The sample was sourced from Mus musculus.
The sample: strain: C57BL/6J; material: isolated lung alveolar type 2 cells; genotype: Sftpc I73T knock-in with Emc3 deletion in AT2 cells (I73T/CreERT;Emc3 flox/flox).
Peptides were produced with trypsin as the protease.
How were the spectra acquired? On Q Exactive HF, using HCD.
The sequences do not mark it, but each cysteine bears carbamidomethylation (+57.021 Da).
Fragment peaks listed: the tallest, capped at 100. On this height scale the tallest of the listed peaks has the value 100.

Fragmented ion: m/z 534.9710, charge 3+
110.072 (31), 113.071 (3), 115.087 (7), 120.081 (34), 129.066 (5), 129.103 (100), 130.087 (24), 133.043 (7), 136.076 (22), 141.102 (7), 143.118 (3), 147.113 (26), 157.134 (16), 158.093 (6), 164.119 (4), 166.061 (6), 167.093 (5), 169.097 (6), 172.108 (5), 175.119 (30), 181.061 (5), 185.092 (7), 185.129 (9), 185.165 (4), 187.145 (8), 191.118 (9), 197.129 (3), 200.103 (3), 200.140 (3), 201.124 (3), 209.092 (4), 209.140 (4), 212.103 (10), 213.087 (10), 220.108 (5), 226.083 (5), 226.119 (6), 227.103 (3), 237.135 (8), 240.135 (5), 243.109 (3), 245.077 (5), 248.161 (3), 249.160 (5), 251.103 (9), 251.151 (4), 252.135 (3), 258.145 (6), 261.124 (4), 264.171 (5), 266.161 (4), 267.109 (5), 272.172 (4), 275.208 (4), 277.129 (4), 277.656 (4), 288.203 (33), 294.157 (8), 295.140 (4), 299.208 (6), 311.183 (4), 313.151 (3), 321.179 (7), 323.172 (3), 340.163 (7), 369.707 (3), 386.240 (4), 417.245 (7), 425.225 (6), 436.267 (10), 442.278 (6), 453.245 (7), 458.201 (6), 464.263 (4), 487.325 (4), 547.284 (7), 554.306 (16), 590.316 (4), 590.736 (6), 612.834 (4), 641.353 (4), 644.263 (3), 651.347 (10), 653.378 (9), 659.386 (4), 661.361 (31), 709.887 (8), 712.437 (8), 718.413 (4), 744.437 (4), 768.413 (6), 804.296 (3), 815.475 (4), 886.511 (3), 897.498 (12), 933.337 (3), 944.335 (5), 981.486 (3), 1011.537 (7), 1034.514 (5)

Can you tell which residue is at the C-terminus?
R, that is, arginine.

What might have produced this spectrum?
LAPPGRNPFVHELR, 0.99

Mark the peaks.
imm. H (110.072), imm. F (120.081), a2 (157.134), y1-NH3 (158.093), y1 (175.119), b2 (185.129), internal PPG (252.135), b3-H2O (264.171), y4++ (277.656), y2 (288.203), internal PGR (311.183), internal APPG (323.172), y3 (417.245), internal PGRN (425.225), y4 (554.306), y10++ (612.834), y5 (653.378), y11++ (661.361), y12++ (709.887), y7 (897.498), y8 (1011.537)

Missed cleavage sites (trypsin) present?
Count: 1. Location: after R6.